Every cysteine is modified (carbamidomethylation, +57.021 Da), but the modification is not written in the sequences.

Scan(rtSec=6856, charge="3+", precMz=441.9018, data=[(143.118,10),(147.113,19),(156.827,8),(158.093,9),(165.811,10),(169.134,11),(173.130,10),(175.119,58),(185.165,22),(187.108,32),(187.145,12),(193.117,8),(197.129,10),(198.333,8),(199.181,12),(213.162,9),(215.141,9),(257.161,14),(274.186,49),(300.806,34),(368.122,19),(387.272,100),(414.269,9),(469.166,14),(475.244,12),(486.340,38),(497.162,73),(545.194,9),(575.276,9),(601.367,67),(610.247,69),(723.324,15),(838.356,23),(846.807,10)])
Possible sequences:
* DDHELIDVLVR	very strong
Mods: none
Molecular formula: C57H94N16O20
Theoretical neutral mass: 1322.6830 Da
Intensity explained: 72%
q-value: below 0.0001
Organism: Rattus norvegicus
Observed mass: 1322.684 Da
Peak identities: 158.093 is y1-17 | 175.119 is y1 | 185.165 is int VL-28 | 213.162 is int VL | 257.161 is y2-17 | 274.186 is y2 | 368.122 is b3 | 387.272 is y3 | 414.269 is y7^2 | 469.166 is a4 | 486.340 is y4 | 497.162 is b4 | 601.367 is y5 | 610.247 is b5 | 723.324 is b6 | 838.356 is b7

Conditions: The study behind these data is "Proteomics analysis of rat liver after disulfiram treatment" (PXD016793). This one is from Rattus norvegicus. Conditions of this sample: strain: Sprague-Dawley; material: liver; treatment: none (standard diet alone); dose: 0 mg/kg body weight; medium: standard diet; time: 12 weeks. Proteins were cut into peptides with trypsin. Note that the data were acquired on Q Exactive with HCD fragmentation.